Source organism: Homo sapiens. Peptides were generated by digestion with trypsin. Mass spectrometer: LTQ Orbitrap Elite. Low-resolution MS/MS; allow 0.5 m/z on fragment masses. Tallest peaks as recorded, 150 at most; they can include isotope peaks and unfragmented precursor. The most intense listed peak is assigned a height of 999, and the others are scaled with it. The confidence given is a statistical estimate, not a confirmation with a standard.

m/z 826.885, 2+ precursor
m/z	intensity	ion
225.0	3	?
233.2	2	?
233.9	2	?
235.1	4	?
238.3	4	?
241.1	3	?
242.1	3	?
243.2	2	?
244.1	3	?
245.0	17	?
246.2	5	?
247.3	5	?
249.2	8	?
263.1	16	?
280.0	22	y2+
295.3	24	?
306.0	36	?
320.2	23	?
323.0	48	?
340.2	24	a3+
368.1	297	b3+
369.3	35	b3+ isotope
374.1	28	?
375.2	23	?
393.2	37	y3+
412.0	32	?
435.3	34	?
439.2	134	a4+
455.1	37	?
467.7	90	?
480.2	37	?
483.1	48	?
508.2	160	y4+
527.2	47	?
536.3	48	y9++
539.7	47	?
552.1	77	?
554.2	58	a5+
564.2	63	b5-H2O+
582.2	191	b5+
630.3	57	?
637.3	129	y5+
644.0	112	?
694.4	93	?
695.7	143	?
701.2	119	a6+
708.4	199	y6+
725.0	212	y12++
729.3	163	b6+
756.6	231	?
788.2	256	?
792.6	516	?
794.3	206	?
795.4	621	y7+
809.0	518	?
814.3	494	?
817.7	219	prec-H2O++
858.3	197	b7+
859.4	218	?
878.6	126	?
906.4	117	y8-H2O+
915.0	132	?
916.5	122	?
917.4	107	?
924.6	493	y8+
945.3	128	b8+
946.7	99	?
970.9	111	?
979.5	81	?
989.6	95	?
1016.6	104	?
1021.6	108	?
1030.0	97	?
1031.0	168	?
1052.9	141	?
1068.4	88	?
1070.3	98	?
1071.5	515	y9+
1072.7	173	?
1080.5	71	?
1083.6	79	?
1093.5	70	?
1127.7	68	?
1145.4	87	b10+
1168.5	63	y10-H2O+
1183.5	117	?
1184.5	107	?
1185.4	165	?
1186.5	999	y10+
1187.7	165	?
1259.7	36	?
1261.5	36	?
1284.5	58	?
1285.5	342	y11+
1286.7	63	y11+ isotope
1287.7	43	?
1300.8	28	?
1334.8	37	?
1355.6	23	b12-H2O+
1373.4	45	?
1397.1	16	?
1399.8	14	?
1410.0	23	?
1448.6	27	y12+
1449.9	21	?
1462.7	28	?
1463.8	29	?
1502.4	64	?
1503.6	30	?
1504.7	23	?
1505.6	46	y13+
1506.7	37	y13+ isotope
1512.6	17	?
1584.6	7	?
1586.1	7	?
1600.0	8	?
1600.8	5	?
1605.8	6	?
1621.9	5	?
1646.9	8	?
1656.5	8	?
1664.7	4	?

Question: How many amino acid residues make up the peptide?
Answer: Residues: 14.

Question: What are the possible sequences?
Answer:
* FGYVDFESAEDLEK(+4.03) (secure)

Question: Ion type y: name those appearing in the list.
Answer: y2, y3, y4, y5, y6, y7, y8, y9, y10, y11, y12 and y13.

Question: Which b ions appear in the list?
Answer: b3, b5, b6, b7, b8 and b10.

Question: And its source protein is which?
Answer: Nucleolin (NCL, P19338), residues 349 to 362.

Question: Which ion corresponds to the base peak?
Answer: What appears at m/z 1186.5 is y10+, namely the last 10 residues (DFESAEDLEK), charge 1+.